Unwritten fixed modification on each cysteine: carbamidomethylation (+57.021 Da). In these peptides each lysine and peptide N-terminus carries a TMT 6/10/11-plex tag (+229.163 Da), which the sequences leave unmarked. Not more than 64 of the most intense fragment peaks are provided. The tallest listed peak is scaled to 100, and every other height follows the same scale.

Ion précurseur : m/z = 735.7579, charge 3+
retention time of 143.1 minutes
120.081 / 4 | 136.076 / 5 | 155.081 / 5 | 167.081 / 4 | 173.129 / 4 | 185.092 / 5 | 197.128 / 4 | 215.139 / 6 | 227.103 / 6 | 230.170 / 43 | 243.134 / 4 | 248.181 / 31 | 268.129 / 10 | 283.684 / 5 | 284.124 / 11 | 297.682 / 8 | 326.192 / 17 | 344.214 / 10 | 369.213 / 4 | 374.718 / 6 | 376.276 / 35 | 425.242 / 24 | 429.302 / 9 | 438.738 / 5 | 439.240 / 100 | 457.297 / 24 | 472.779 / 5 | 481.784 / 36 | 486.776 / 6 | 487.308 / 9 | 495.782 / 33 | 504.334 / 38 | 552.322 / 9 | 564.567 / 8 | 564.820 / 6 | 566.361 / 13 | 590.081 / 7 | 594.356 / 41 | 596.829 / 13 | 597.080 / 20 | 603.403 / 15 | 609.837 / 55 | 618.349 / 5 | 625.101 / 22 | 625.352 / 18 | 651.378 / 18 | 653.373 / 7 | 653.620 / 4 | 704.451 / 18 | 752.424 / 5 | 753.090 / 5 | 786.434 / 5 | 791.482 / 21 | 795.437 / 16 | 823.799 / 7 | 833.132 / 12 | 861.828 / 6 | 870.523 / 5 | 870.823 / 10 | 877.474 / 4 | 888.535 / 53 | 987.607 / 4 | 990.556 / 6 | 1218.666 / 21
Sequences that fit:
1) NLHGPEILDVPSTVQK 99%
Modifications: only the fixed ones; Molecular formula: C93[13C]8H167N23[15N]2O29; Precursor error: -2.4 ppm; Matched intensity: 71%; Cleavages seen: 15 of 15; Protein: Fibronectin (FN1, P02751); Organism: Homo sapiens; Precursor neutral mass: 2204.252 Da; Order taken from the database: none
Annotated peaks: [(155.081, "GP internal"), (167.081, "PS-18 internal"), (185.092, "PS internal"), (197.128, "VP internal"), (215.139, "EI-28 internal"), (227.103, "PE internal"), (230.170, "intact tag"), (243.134, "EI internal"), (284.124, "GPE internal"), (297.682, "b3^2"), (326.192, "b4^2"), (344.214, "b1"), (374.718, "b5^2"), (376.276, "y1"), (425.242, "LDVP internal"), (429.302, "a2"), (439.240, "b6^2"), (457.297, "b2"), (486.776, "b7-18^2"), (487.308, "y2-17"), (495.782, "b7^2"), (504.334, "y2"), (552.322, "b8^2"), (566.361, "a3"), (594.356, "b3"), (603.403, "y3"), (609.837, "b9^2"), (651.378, "b4"), (704.451, "y4"), (791.482, "y5"), (870.523, "y6-18"), (877.474, "b6"), (888.535, "y6"), (987.607, "y7"), (990.556, "b7"), (1218.666, "b9")]

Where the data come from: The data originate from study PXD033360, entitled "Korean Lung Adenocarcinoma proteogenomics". Sample species: Homo sapiens. Sample conditions: material: lung tissue; clinical group: never-smoker lung adenocarcinoma without EGFR or ALK alteration; extract: tryptic peptides, high-pH reversed-phase fraction, global proteome; fraction: 19. Digested with trypsin. The spectra come from Q Exactive, and fragmentation was by HCD.